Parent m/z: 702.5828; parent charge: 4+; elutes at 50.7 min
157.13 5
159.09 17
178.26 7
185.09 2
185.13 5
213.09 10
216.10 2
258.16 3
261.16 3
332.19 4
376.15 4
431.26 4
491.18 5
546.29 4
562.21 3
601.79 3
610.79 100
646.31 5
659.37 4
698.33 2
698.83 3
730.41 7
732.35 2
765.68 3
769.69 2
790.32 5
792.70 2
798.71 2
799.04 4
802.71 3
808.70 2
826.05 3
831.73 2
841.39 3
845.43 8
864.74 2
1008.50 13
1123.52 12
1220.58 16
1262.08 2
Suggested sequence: unknown

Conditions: Protease for the digest: trypsin. The spectra come from Orbitrap Fusion Lumos, and fragmentation was by HCD.